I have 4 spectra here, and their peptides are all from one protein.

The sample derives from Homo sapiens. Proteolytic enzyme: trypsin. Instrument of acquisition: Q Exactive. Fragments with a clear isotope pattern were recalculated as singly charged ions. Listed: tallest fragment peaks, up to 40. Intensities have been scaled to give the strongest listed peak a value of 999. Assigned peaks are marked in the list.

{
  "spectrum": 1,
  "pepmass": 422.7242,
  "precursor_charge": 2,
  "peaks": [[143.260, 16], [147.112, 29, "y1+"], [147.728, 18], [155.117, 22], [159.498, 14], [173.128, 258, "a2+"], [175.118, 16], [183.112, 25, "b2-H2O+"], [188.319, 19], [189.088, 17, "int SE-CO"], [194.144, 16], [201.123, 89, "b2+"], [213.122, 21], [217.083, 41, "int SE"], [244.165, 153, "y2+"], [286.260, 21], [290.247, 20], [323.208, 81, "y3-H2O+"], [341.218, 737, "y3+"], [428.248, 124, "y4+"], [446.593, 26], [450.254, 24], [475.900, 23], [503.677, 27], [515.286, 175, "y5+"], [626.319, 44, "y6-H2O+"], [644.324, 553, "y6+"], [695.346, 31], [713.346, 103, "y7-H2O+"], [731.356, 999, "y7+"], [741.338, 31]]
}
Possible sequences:
  LSESSPPK [almost certain, 99%]

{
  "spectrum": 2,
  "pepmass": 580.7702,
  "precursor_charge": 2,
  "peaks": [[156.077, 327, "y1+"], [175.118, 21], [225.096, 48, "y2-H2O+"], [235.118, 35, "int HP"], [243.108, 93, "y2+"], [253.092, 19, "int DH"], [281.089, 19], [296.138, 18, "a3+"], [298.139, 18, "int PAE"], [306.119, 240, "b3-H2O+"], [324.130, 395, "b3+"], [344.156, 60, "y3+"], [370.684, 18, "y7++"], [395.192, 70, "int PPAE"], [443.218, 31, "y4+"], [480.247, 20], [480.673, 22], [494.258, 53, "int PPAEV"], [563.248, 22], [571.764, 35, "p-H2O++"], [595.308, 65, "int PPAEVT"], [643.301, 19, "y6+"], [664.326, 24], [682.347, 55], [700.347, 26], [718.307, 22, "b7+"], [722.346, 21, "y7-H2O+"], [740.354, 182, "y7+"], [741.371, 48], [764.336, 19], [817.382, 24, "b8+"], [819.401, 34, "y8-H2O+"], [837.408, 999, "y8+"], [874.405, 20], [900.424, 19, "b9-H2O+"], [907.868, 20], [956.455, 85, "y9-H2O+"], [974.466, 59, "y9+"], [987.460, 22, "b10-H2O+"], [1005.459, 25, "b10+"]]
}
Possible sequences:
  ADHPPAEVTSH [almost certain, 99%]

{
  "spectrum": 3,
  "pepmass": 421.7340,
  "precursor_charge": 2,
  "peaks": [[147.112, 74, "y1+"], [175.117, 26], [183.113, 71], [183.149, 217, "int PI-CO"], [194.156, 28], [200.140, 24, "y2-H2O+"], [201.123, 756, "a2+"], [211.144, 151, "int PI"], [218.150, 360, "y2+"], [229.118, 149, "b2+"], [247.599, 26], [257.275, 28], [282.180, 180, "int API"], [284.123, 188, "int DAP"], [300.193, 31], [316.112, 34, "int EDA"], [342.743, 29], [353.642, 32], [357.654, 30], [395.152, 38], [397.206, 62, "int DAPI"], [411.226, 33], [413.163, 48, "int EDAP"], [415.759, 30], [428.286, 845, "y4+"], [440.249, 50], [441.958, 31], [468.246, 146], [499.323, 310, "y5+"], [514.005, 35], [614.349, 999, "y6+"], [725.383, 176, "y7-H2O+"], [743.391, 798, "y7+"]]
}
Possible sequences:
  VEDAPIAK [almost certain, 99%]

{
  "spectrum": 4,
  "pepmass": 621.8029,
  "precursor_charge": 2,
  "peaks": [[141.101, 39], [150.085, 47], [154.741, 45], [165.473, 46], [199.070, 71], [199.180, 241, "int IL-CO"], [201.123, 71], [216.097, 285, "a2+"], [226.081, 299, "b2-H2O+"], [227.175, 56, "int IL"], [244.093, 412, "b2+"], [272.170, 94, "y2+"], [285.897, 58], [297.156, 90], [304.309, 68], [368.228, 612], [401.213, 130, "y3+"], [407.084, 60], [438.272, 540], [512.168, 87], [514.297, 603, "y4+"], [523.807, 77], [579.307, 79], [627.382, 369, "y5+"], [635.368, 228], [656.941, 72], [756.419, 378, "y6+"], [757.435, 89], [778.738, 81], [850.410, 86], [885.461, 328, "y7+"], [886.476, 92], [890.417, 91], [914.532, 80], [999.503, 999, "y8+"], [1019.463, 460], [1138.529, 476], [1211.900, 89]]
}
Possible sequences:
  NENEEILERP [almost certain, 99%]

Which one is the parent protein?
LIM domain and actin-binding protein 1 (LIMA1, Q9UHB6).

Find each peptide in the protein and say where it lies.
ADHPPAEVTSH (101-111), LSESSPPK (370-377), NENEEILERP (469-478), VEDAPIAK (493-500).

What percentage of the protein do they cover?
They cover 5% of the protein, 37 of its 759 residues.